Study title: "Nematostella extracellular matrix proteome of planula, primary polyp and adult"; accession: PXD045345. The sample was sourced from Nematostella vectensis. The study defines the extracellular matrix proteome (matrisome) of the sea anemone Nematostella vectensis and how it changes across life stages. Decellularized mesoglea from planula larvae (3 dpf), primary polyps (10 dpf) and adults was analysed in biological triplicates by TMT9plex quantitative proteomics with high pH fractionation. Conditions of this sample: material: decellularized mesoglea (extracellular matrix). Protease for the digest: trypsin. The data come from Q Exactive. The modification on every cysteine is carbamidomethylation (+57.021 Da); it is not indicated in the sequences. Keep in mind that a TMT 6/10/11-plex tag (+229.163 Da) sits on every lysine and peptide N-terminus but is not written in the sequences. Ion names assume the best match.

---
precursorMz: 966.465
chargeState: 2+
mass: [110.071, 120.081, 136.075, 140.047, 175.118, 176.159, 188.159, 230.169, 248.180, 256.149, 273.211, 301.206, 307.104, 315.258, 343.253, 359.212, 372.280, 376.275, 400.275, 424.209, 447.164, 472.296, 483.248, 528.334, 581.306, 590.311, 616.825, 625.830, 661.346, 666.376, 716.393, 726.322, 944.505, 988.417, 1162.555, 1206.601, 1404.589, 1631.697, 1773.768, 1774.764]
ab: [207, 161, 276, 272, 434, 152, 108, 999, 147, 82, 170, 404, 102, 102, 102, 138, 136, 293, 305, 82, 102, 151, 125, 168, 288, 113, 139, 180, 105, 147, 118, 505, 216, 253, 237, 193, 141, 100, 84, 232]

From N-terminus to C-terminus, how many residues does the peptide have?
14 amino acid residues.

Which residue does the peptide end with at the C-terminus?
R, arginine.

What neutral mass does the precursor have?
1930.915 Da. Working: subtract the proton mass 1.00728 from the m/z, then multiply by 2.

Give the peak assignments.
120.081: imm. F; 136.075: imm. Y; 175.118: y1; 230.169: cleaved tag; 273.211: a1; 301.206: b1; 372.280: a2; 400.275: b2; 447.164: y3-NH3; 528.334: b3; 716.393: b5; 726.322: y5; 944.505: b7; 988.417: y7; 1206.601: b9; 1404.589: y11

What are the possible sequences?
* AVQGMLDFDYVCER (confidence 0.99)

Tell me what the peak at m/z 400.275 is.
What appears at m/z 400.275 is b2, namely the first 2 residues (AV), charge 1+.

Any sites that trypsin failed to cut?
No.

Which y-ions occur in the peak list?
y1, y5, y7 and y11.